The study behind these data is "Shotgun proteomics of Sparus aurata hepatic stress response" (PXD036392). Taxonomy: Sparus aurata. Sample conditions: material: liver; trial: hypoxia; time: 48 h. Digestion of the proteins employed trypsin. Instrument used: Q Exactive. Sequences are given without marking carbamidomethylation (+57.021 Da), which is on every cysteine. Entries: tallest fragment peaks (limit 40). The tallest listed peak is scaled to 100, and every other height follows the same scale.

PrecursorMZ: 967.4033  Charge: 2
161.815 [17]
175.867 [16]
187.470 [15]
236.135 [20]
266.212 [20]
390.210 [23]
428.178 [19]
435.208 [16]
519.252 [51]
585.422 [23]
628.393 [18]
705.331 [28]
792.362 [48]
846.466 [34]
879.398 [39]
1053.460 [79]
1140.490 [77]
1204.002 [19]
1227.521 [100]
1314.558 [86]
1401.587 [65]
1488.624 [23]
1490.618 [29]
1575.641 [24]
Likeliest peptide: VDGSSSSSSSSSSSWEQSR
Posterior probability: 99%
Modifications: none
Formula: C74H116N24O37
Precursor mass error: -0.7 ppm
Bonds covered: 12 of 18
Neutral mass: 1932.792 Da
Order taken from the database: V1-S4, Q17-R19
Peak identities:
* 390.210 = y3+
* 519.252 = y4+
* 705.331 = y5+
* 792.362 = y6+
* 879.398 = y7+
* 1053.460 = y9+
* 1140.490 = y10+
* 1227.521 = y11+
* 1314.558 = y12+
* 1401.587 = y13+
* 1488.624 = y14+
* 1575.641 = y15+
* 428.178 = b5-H2O+